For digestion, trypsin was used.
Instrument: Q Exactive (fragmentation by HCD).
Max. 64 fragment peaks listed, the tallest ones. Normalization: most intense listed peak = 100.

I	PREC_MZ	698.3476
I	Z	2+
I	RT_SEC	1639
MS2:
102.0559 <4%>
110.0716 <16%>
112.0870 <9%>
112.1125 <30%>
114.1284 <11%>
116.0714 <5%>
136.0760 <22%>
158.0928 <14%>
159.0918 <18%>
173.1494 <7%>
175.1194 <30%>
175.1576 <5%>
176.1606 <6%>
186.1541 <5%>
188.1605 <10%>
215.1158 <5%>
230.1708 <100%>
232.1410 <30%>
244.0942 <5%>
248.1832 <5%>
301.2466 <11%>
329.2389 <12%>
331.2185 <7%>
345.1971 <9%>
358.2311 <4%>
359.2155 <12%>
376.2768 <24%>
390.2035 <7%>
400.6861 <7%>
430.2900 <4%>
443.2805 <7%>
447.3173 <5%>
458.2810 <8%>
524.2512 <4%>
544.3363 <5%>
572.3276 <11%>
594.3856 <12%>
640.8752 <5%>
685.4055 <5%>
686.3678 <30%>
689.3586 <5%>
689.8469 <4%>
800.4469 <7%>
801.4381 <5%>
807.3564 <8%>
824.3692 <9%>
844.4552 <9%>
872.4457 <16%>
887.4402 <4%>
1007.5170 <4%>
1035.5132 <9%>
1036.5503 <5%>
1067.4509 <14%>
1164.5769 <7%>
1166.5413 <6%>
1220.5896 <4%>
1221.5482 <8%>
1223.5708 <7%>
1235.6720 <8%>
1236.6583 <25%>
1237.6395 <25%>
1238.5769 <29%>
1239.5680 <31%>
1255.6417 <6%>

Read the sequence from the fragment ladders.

Neutral precursor mass: 1394.681 Da, from m/z 698.3476 at charge 2+.

y ions read from the C-terminal end; the starting point is water plus a proton (19.018):
y1 175.1194: +156.1016 = R
y2 232.1410: +57.0216 = G
y4 524.2512: +292.1102 = possibly E + Y
y6 824.3692: +300.1180 = possibly H + Y, or N + W
y8 1067.4509: +243.0817 = possibly D + Q, or E + N, or G + W
Gap from the last y ion to MH+: 328.24 = V with the terminal +229.16

The b series is read from the N-terminus and starts from a proton (1.007):
b1 329.2389: +328.2316 = V with the terminal +229.16
b2 443.2805: +114.0416 = N
b3 572.3276: +129.0471 = E
b4 686.3678: +114.0402 = N
b5 872.4457: +186.0779 = W
b6 1035.5132: +163.0675 = Y
Beyond the last b ion, up to the whole peptide (MH+, less water): 342.16 = possibly R + W

b 1035.5132 plus y 232.1410 differs from the neutral mass plus two protons by 129.04 = E

The sequence assigned to this spectrum is [TMT6plex]-VNENWYEGR, and its computed mass is 1394.678 Da.

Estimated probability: 99%
Peak identities: 102.06 (immonium E), 112.09 (immonium R-NH3), 136.08 (immonium Y), 158.09 (y(1)-NH3), 159.09 (immonium W), 175.12 (y(1)), 215.12 (y(2)-NH3), 230.17 (intact tag), 232.14 (y(2)), 301.25 (a(1)), 329.24 (b(1)), 443.28 (b(2)), 524.25 (y(4)), 544.34 (a(3)), 572.33 (b(3)), 686.37 (b(4)), 824.37 (y(6)), 844.46 (a(5)), 872.45 (b(5)), 1007.52 (a(6)), 1035.51 (b(6)), 1067.45 (y(8))